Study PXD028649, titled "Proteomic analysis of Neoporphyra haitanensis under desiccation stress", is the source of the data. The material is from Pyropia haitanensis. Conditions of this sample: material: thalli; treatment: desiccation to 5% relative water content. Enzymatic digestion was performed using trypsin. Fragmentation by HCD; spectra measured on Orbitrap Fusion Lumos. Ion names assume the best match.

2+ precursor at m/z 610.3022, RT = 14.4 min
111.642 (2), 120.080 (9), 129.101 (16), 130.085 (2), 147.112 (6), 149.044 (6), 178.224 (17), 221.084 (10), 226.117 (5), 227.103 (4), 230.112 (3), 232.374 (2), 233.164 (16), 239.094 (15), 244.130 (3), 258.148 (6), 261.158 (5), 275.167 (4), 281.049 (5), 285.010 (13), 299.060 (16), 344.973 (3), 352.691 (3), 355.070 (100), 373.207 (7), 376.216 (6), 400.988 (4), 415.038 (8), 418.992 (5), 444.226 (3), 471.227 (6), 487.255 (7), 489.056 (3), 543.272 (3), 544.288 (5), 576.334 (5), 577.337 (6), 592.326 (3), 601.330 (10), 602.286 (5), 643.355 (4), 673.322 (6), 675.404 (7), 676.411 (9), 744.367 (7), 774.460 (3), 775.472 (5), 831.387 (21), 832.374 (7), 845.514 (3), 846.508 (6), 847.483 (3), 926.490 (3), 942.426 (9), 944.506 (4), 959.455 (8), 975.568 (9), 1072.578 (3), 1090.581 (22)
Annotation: 120.08 is F immonium, 130.09 is y1-NH3, 147.11 is y1, 233.16 is a2, 258.15 is y2-H2O, 261.16 is b2, 373.21 is y3, 471.23 is y9-H2O 2+, 487.26 is y4, 602.29 is y5, 673.32 is y6, 744.37 is y7, 831.39 is y8, 942.43 is y9-NH3, 959.46 is y9
Candidates:
1. LFQSAADNPEK - near certain, 99%
Mods: none | Mass error: +1.5 ppm | Intensity explained: 24% | Cleavages seen: 8 of 10 | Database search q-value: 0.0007 | Protein: Uncharacterized protein (I4F81_000807, A0ACC3BJS5) | Location: 277-287 | Observed mass: 1218.590 Da | Order taken from the database: L1-F2, P9-E10